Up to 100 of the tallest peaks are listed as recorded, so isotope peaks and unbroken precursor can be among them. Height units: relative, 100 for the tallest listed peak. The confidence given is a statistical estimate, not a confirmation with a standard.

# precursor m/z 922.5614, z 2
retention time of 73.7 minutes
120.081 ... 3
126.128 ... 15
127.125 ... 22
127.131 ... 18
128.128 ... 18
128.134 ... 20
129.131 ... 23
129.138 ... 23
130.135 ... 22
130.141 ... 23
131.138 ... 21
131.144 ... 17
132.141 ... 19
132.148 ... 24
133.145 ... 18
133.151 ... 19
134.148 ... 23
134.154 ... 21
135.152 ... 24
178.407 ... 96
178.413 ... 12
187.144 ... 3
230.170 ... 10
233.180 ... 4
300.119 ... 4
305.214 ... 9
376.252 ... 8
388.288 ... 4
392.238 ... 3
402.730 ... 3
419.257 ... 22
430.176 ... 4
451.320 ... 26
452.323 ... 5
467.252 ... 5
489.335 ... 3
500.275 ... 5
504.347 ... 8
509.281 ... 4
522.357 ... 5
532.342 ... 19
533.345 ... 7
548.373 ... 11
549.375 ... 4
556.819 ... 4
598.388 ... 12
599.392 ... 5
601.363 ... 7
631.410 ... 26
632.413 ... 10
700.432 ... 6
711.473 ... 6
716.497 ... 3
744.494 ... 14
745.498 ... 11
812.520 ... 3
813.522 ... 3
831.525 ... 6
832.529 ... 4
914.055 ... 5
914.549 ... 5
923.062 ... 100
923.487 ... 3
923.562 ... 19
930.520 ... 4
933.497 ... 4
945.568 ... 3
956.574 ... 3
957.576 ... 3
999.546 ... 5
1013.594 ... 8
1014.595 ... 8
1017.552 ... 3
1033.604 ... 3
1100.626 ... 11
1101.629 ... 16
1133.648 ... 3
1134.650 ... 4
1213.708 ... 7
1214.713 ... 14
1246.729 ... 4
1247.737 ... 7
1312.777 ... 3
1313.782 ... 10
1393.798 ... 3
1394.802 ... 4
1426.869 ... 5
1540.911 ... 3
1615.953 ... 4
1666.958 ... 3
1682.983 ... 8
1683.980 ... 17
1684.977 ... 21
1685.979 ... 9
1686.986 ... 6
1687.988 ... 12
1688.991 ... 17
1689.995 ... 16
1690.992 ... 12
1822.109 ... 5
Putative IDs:
#1 [+304.2071]-NIVLSGGSTLFK[+304.2071] (confidence 99%)
Formula: C72[13C]14H144N16[15N]4O23
Calculated mass: 1843.1064 Da
Error: +1.0 ppm
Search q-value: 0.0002
Peak assignments: 451.320 y1, 598.388 y2, 711.473 y3, 812.520 y4, 956.574 y6, 1013.594 y7, 1100.626 y8, 1213.708 y9, 1312.777 y10, 419.257 b1, 532.342 b2, 631.410 b3, 744.494 b4, 831.525 b5, 945.568 b7, 1133.648 b9, 1246.729 b10, 1393.798 b11, 813.522 b5-H2O, 1014.595 b8-H2O, 504.347 a2, 716.497 a4, 914.055 parent-NH3++, 120.081 F immonium, 305.214 whole tag, 126.128 reporter, 127.125 reporter, 127.131 reporter, 128.128 reporter, 128.134 reporter, 129.131 reporter, 129.138 reporter, 130.135 reporter, 130.141 reporter, 131.138 reporter, 131.144 reporter, 132.141 reporter, 132.148 reporter, 133.145 reporter, 133.151 reporter, 134.148 reporter, 134.154 reporter, 135.152 reporter, 452.323 y1 13C, 533.345 b2 13C, 599.392 y2 13C, 632.413 b3 13C, 745.498 b4 13C, 832.529 b5 13C, 914.549 parent-NH3++ 13C, 957.576 y6 13C, 1134.650 b9 13C, 1394.802 b11 13C

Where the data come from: Sample origin: Homo sapiens. Conditions of this sample: strain: HCT116; material: cell lysate; extract: soluble fraction after 48-58 °C heat gradient; multiplexed treatments: water control, O-acetyl-ADP-ribose, ADP-ribose, nicotinamide, NAD, AMP (1 mM each). Proteolysis was carried out with trypsin. The peptide ions were fragmented by HCD; the mass spectrometer was Orbitrap Fusion Lumos.